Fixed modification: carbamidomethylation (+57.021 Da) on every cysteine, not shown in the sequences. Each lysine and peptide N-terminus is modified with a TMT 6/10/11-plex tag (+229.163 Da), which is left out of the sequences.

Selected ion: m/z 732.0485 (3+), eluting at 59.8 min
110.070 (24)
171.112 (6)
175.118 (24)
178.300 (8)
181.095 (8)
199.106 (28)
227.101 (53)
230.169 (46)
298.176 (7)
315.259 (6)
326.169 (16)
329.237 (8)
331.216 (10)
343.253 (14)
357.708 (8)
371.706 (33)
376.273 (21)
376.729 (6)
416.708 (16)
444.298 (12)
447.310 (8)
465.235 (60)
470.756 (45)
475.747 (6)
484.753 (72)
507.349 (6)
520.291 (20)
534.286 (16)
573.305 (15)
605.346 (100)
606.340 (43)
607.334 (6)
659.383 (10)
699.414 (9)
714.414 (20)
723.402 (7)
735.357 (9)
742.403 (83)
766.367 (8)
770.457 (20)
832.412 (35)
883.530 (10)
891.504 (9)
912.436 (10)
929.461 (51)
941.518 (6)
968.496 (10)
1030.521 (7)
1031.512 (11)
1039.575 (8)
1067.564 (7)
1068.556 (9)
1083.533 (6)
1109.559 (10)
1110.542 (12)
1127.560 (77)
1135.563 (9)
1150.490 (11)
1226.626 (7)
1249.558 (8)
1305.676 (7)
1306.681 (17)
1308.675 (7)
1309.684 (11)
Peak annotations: 110.07 (imm(H)), 171.11 (int PT-CO), 175.12 (y1), 181.10 (int PT-H2O), 199.11 (int PT), 227.10 (int PE), 230.17 (tag ion), 298.18 (int VPT), 315.26 (a1), 326.17 (int PEV), 343.25 (b1), 371.71 (b4(2+)), 416.71 (y8(2+)), 465.24 (y9(2+)), 475.75 (b6-H2O(2+)), 484.75 (b6(2+)), 534.29 (b7(2+)), 605.35 (b3), 714.41 (a4), 735.36 (y7), 742.40 (b4), 832.41 (y8), 912.44 (y9-NH3), 929.46 (y9), 968.50 (b6), 1039.58 (a7), 1067.56 (b7), 1109.56 (y11-H2O), 1110.54 (y11-NH3), 1127.56 (y11), 1226.63 (y12)
Interpretation: LFDHPEVPTPPESASVSR
Chance of being right: 99%
Formula: C95[13C]4H153N24[15N]O31
Monoisotopic mass: 2193.1269 Da
Error: -1.5 ppm
Intensity explained: 69%
Bonds covered: 9 of 17
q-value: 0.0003
Source protein: Fatty acid synthase (Fasn, P19096)
Organism: Mus musculus
Neutral mass: 2193.124 Da

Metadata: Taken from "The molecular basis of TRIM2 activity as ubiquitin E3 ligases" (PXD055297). The study's record names Homo sapiens and Mus musculus. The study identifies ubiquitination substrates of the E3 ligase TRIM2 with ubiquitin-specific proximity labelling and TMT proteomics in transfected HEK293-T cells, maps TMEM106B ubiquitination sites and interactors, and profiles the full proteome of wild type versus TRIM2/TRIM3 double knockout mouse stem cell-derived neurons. Enzyme used for proteolysis: trypsin. Acquired with HCD fragmentation.